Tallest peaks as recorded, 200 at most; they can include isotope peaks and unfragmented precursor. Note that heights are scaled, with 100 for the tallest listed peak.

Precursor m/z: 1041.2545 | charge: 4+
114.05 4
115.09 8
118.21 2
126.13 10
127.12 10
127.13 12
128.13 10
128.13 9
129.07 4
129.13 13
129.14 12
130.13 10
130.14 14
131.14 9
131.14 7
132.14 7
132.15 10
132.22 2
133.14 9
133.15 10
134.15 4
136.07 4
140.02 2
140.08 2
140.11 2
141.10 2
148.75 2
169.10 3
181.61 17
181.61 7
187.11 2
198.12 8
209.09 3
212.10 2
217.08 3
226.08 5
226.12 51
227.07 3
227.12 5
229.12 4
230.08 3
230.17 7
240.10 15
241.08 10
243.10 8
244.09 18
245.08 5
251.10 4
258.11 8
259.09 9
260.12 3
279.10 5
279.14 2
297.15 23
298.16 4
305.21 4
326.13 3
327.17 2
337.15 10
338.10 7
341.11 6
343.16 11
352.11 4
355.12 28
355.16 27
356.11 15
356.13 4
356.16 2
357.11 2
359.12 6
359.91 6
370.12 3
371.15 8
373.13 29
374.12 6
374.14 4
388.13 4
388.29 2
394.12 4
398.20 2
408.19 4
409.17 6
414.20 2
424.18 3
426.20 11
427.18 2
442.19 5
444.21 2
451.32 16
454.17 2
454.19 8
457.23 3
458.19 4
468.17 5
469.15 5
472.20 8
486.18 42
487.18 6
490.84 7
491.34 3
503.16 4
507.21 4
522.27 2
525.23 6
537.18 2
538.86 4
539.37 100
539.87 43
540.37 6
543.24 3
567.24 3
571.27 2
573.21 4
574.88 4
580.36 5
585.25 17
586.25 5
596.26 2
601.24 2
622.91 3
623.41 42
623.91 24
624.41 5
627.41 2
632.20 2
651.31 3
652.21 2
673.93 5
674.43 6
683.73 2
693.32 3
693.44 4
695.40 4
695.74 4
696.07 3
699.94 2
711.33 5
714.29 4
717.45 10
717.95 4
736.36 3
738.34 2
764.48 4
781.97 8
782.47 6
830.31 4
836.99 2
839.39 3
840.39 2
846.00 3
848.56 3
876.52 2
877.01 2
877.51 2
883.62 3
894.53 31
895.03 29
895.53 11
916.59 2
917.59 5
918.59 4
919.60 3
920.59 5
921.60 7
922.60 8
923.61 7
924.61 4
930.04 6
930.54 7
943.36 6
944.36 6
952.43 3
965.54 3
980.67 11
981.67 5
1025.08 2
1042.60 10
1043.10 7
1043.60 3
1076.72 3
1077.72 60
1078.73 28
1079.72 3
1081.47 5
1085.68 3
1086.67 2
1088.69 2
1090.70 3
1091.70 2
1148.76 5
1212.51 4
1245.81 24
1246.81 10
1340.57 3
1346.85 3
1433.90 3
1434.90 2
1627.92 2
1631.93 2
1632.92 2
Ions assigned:
- y1 +K(tmtpro), 451.32
- y2 +K(tmtpro), 883.62
- y3 +P, 980.67
- y3++, 490.84
- y4 +P, 1077.72
- y4++, 539.37
- y4+++, 359.91
- y5 +A, 1148.76
- y5++, 574.88
- y6 +P, 1245.81
- y6++, 623.41
- y7 +T, 1346.85
- y7++, 673.93
- y8 +S, 1433.90
- y8++, 717.45
- y9++ +E, 781.97
- y10++ +Q, 846.00
- y11++ +P, 894.53
- y12++ +A, 930.04
- y14+++ +PQ, 695.40
- b1 +(ac)-A, 114.05
- b2 +E, 243.10
- b3 +Q, 371.15
- b4 +D, 486.18
- b5 +V, 585.25
- b6 +E, 714.29
- b8 +ND, 943.36
- y10-H2O++, 836.99
- b4-H2O, 468.17
- b4-NH3, 469.15
- b5-H2O, 567.24
- a3, 343.16
- a4, 458.19
- int(AP-CO), 141.10
- int(AP), 169.10
- int(PQ-CO), 198.12
- int(ES), 217.08
- int(PQ), 226.12
- int(DE-H2O), 227.07
- int(VE), 229.12
- int(ND), 230.08
- int(EQ-H2O), 240.10
- int(EE-H2O), 241.08
- int(QD), 244.09
- int(DE), 245.08
- int(DY-CO), 251.10
- int(EQ), 258.11
- int(EE), 259.09
- int(DY), 279.10
- int(PQA), 297.15
- int(EPQ-H2O), 337.15
- int(END-H2O), 341.11
- int(EQD-H2O), 355.12
- int(EPQ), 355.16
- int(DEE-H2O), 356.11
- int(END), 359.12
- int(EEE-H2O), 370.12
- int(EQD), 373.13
- int(DEE), 374.12
- int(EEE), 388.13
- int(DYD), 394.12
- int(EPQA), 426.20
- int(PQES), 442.19
- int(DLLD), 457.23
- int(EQDV), 472.20
- int(DEEE), 503.16
- int(PQAPQ), 522.27
- int(YDEE), 537.18
- int(PQEST), 543.24
- int(PPK(tmtpro)), 627.41
- int(PQAPQE), 651.31
- immonium Y, 136.07
- intact tag, 305.21
- tag reporter, 126.13
- tag reporter, 127.12
- tag reporter, 127.13
- tag reporter, 128.13
- tag reporter, 128.13
- tag reporter, 129.13
- tag reporter, 129.14
- tag reporter, 130.13
- tag reporter, 130.14
- tag reporter, 131.14
- tag reporter, 131.14
- tag reporter, 132.14
- tag reporter, 132.15
- tag reporter, 133.14
- tag reporter, 133.15
- tag reporter, 134.15
- int(PQ) 13C, 227.12
- int(PQA) 13C, 298.16
- int(EQD-H2O) 13C, 356.13
- int(EPQ) 13C, 356.16
- int(DEE-H2O) 13C, 357.11
- int(EQD) 13C, 374.14
- b4 13C, 487.18
- y3++ 13C, 491.34
- y4++ 13C, 539.87
- y4++ 13C2, 540.37
- b5 13C, 586.25
- y6++ 13C, 623.91
- y6++ 13C2, 624.41
- y7++ 13C, 674.43
- y14+++ 13C, 695.74
- y14+++ 13C2, 696.07
- y8++ 13C, 717.95
- y9++ 13C, 782.47
- y11++ 13C, 895.03
- y11++ 13C2, 895.53
- y12++ 13C, 930.54
- b8 13C, 944.36
- y3 13C, 981.67
- y4 13C, 1078.73
- y4 13C2, 1079.72
- y6 13C, 1246.81
- y8 13C, 1434.90
Matches:
* (ac)-AEQDVENDLLDYDEEEEPQAPQESTPAPPK(tmtpro)K(tmtpro): 99%
Modified residues: acetylation on the N-terminus, a TMTpro tag on K30 and a TMTpro tag on K31 | Chemical formula: C167[13C]14H279N39[15N]4O68 | Mass error: -3.8 ppm | Matched intensity: 80% | Protein: ATP-dependent RNA helicase DDX39A (DDX39A, O00148) | Precursor neutral mass: 4160.989 Da

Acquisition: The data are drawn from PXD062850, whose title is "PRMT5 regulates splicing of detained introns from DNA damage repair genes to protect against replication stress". Species sampled: Homo sapiens. Sample conditions: material: Merkel cell carcinoma cells. Proteolytic enzyme: trypsin. Fragment spectra were generated by HCD and measured on Orbitrap Eclipse.